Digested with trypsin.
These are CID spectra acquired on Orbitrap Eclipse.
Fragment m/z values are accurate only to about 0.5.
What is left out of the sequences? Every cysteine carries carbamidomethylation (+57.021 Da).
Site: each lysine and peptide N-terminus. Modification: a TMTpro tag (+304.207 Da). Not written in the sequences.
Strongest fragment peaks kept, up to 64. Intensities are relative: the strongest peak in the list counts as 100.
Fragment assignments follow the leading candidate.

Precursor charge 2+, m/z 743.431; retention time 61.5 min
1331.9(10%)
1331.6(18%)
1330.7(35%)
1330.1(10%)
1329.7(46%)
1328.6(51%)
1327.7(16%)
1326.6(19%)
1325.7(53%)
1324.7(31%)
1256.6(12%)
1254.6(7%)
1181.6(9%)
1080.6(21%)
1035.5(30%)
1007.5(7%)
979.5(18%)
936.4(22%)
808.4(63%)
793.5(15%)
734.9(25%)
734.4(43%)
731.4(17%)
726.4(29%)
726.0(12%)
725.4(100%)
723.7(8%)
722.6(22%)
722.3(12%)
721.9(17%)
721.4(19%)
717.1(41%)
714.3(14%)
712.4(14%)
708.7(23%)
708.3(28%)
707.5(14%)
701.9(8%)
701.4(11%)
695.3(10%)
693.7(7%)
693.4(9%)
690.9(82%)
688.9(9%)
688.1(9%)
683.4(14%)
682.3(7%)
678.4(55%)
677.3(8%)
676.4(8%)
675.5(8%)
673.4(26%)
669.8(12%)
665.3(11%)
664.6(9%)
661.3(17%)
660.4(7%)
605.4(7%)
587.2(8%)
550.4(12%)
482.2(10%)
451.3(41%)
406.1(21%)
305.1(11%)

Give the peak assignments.
451.3: y1 | 550.4: y2 | 678.4: y3 | 793.5: y4 | 979.5: y5 | 1080.6: y6 | 406.1: b1 | 693.4: b3 | 808.4: b4 | 936.4: b5 | 1035.5: b6 | 660.4: y3-H2O | 675.5: b3-H2O | 665.3: a3 | 1007.5: a6 | 734.4: parent-H2O^2

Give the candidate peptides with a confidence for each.
TTWDQVK
How sure: 0.99

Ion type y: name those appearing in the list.
y1, y2, y3, y4, y5 and y6.

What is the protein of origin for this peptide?
Putative NLP/P60-family protein (KY5_4887c, A0A291QEP4), residues 335 to 341.

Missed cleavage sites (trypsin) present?
No missed sites.

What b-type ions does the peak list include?
b1, b3, b4, b5 and b6.